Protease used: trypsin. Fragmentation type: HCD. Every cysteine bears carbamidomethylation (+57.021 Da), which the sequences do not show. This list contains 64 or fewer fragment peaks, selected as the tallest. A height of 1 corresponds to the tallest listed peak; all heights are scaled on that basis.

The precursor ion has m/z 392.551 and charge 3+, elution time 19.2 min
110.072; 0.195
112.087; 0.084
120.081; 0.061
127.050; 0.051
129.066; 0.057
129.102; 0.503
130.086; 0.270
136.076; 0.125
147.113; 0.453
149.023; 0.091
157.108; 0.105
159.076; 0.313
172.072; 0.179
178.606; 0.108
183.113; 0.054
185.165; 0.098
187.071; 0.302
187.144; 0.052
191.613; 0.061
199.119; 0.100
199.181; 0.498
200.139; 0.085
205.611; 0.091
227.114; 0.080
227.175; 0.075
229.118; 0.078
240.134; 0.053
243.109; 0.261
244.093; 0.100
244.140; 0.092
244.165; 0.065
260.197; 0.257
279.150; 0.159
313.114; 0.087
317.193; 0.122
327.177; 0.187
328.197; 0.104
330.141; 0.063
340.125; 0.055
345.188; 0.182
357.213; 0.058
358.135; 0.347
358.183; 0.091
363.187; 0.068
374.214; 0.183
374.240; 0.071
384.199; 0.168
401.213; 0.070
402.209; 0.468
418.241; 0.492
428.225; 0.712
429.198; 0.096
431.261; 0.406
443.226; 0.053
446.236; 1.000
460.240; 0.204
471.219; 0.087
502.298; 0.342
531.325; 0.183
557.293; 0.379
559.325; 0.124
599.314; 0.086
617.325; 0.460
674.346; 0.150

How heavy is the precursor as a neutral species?
Using (m/z − 1.00728) × 3, the mass is 1174.631 Da.

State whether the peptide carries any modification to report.
No.

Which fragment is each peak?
{"147.11": "y1 +K", "260.20": "y2 +I", "374.24": "y3 +N", "431.26": "y4 +G", "502.30": "y5 +A", "617.33": "y6 +D", "244.14": "b2 +RS", "345.19": "b3 +T", "446.24": "b4 +T", "559.33": "b5 +L", "674.35": "b6 +D", "129.10": "y1-H2O", "130.09": "y1-NH3", "357.21": "y3-NH3", "599.31": "y6-H2O", "227.11": "b2-NH3", "327.18": "b3-H2O", "428.23": "b4-H2O", "317.19": "a3", "418.24": "a4", "531.33": "a5", "129.07": "int(AG)", "159.08": "int(DA-CO)", "172.07": "int(GN)", "187.07": "int(DA)", "229.12": "int(LD)", "243.11": "int(AGN)", "244.09": "int(DAG)", "358.14": "int(DAGN)", "112.09": "Imm-R-NH3"}

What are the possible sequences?
RSTTLDAGNIK
Chance of being right: 99%
Other contenders: none found

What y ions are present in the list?
y1, y2, y3, y4, y5 and y6.

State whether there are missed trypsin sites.
Number missed: 1, directly after R1.